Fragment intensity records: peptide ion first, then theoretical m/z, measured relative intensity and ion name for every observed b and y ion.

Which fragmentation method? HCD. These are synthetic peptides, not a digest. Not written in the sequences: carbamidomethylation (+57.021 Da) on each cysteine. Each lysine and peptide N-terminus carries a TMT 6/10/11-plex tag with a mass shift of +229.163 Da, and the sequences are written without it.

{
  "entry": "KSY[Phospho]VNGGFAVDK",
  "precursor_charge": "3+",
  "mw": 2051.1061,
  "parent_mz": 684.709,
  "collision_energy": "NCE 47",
  "peak_mz": [1244.644, 1130.601, 1036.562, 922.520, 917.490, 865.498, 808.477, 696.360, 674.460, 661.408, 622.826, 594.315, 590.371, 587.428, 565.804, 508.783, 491.303, 459.249, 376.276, 337.734, 294.218],
  "y": [20, 20, 30, 50, 20, 60, 30, 50, 50, 230, 170, 130, 260, 160, 170, 70, 480, 230, 999, 270, 70],
  "ann": ["b7+", "b5+", "y8+", "y7+", "b3+", "y6+", "y5+", "b8++", "b2+", "y4+", "b7++", "b6++", "y3+", "b1+", "b5++", "b4++", "y2+", "b3++", "y1+", "b2++", "b1++"]
}

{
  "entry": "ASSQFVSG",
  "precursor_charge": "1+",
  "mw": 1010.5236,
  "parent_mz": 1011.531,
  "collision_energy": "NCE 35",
  "peak_mz": [936.499, 849.467, 750.398, 603.330, 475.271, 388.239, 301.207, 163.071],
  "y": [60, 230, 789, 999, 330, 310, 380, 10],
  "ann": ["b7+", "b6+", "b5+", "b4+", "b3+", "b2+", "b1+", "y2+"]
}

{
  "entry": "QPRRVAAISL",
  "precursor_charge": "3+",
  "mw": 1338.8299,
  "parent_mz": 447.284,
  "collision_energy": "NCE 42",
  "peak_mz": [1008.626, 937.589, 611.383, 561.359, 504.817, 491.811, 469.298, 433.780, 403.255, 384.246, 358.229, 306.195, 219.134, 132.102],
  "y": [57, 57, 57, 57, 735, 170, 867, 151, 75, 226, 528, 94, 679, 999],
  "ann": ["b7+", "b6+", "b3+", "b8++", "b7++", "y9++", "b6++", "b5++", "y4+", "b4++", "b1+", "b3++", "y2+", "y1+"]
}

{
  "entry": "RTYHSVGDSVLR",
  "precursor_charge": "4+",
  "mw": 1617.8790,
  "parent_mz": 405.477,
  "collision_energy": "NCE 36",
  "peak_mz": [650.382, 646.352, 617.315, 616.815, 589.330, 573.299, 515.785, 487.274, 474.303, 437.740, 394.224, 387.271, 325.695, 288.203, 263.152, 244.163, 237.655, 175.119],
  "y": [60, 280, 60, 40, 110, 729, 240, 90, 360, 480, 669, 270, 30, 999, 100, 50, 30, 829],
  "ann": ["b3+", "y6+", "y11++", "b9++", "y5+", "b8++", "b7++", "b6++", "y4+", "b5++", "b4++", "y3+", "b3++", "y2+", "b4+++", "b2++", "y4++", "y1+"]
}

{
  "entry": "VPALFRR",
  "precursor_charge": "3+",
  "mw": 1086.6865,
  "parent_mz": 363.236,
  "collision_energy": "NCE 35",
  "peak_mz": [759.462, 757.481, 662.410, 610.413, 591.373, 497.328, 478.288, 457.295, 426.291, 380.235, 331.708, 331.220, 329.239, 296.190, 239.648, 175.119, 166.114],
  "y": [80, 10, 40, 50, 40, 400, 50, 20, 80, 559, 30, 10, 999, 40, 30, 519, 10],
  "ann": ["y6+", "b5+", "y5+", "b4+", "y4+", "b3+", "y3+", "b6++", "b2+", "y6++", "y5++", "y2+", "b1+", "y4++", "y3++", "y1+", "y2++"]
}